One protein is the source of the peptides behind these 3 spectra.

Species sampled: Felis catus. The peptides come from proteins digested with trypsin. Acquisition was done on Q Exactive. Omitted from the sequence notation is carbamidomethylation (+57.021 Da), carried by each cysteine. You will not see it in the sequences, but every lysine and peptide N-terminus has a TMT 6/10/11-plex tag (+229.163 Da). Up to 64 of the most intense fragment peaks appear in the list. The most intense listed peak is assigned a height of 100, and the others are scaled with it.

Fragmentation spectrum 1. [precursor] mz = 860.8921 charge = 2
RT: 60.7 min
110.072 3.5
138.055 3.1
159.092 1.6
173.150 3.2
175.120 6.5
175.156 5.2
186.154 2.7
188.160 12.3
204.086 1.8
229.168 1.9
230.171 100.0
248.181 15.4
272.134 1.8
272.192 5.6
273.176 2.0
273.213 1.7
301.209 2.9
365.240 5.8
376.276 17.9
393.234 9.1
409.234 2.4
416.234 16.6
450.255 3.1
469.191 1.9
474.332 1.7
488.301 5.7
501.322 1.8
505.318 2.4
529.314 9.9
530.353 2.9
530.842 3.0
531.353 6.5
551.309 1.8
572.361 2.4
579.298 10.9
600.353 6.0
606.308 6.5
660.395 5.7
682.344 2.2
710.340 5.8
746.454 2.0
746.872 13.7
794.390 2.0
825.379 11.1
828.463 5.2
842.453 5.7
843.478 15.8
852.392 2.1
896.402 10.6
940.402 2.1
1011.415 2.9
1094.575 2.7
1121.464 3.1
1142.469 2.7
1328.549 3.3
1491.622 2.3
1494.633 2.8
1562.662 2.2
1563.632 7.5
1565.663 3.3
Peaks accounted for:
- 230.171: intact tag
- 365.240: a1
- 376.276: y1
- 393.234: b1
- 450.255: b2
- 505.318: y2
- 579.298: b3
- 682.344: a4
- 710.340: b4
- 825.379: y4
- 896.402: b6
- 940.402: y5
- 1328.549: y9
Ranking:
1) YGEMADCCEK: 0.99

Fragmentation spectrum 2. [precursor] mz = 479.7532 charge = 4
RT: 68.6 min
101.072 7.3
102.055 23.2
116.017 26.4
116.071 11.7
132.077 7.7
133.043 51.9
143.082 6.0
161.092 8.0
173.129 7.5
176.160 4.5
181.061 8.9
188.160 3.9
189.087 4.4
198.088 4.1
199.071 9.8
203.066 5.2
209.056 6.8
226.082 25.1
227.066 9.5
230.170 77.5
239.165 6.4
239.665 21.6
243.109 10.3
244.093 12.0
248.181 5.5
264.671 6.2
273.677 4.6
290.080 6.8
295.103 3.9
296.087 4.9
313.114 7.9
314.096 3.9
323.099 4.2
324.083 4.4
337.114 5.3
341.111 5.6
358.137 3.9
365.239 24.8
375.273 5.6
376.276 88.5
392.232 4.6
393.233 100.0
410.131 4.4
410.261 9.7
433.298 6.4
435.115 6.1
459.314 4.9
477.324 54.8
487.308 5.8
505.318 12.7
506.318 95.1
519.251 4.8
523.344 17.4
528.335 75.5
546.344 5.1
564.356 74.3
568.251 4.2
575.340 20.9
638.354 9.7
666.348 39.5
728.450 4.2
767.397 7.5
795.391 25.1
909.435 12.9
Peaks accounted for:
- 101.072: Imm-Q
- 102.055: Imm-E
- 133.043: Imm-C(cam)
- 161.092: internal-ST-CO
- 189.087: internal-ST
- 203.066: internal-DS
- 226.082: internal-EN-H2O
- 230.170: intact tag
- 239.165: y2++
- 243.109: internal-NQ
- 244.093: internal-EN
- 273.677: y3-H2O++
- 290.080: internal-CE
- 358.137: internal-NQD
- 365.239: a1
- 376.276: y1
- 393.233: b1
- 459.314: y2-H2O
- 477.324: y2
- 506.318: b2
- 546.344: y3-H2O
- 564.356: y3
- 638.354: a3
- 666.348: b3
- 767.397: a4
- 795.391: b4
- 909.435: b5
Ranking:
1) YICENQDSISTK: 0.99

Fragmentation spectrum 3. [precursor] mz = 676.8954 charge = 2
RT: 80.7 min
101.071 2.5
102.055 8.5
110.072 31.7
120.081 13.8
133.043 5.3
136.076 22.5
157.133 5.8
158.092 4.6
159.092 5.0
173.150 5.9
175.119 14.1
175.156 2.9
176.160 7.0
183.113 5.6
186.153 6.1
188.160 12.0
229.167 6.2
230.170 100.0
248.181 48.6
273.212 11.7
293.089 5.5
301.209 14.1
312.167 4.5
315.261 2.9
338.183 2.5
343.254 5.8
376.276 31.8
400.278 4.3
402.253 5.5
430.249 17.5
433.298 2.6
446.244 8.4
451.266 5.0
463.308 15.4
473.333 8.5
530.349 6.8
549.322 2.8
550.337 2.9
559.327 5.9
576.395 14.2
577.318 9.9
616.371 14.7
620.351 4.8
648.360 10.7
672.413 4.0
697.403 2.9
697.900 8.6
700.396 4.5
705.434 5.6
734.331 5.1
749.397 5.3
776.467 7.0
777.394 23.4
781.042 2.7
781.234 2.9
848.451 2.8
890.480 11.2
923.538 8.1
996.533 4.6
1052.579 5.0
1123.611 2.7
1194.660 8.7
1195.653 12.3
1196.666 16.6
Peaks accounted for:
- 102.055: Imm-E
- 120.081: Imm-F
- 230.170: intact tag
- 273.212: a1
- 301.209: b1
- 376.276: y1
- 402.253: a2
- 430.249: b2
- 463.308: y2
- 549.322: a3
- 576.395: y3
- 577.318: b3
- 648.360: b4
- 705.434: y4
- 776.467: y5
- 777.394: b5
- 890.480: b6
- 923.538: y6
- 1052.579: y7
Ranking:
1) AEFAEISK: 0.99

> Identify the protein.
Albumin (ALB, P49064).

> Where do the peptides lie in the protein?
YGEMADCCEK (108-117), AEFAEISK (250-257), YICENQDSISTK (287-298).

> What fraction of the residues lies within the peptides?
Coverage 5% (30/608 residues).